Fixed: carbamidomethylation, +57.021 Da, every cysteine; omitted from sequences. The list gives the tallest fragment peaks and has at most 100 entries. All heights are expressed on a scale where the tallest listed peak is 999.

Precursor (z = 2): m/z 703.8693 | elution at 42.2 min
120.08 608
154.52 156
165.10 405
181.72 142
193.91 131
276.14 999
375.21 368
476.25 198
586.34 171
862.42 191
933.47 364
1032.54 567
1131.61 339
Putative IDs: {"FQVVASEGINNTK": "90%"}
Chemical formula: C61H99N17O21; Calculated mass: 1405.7201 Da; Mass error: +2.8 ppm; Explained intensity: 78%; Order not fixed by the main ion series: F1-Q2, S6-I9, N10-K13
Ions assigned: 276.14 (b2), 120.08 (immonium F), 1032.54 (y10), 375.21 (b3), 933.47 (y9), 1131.61 (y11), 476.25 (y4), 862.42 (y8)

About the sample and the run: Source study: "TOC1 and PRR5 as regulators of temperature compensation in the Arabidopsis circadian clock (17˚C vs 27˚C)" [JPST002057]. The origin of the sample is Arabidopsis thaliana. Protease for the digest: trypsin. For these measurements the instrument was Orbitrap Exploris 480 and fragmentation was done by HCD.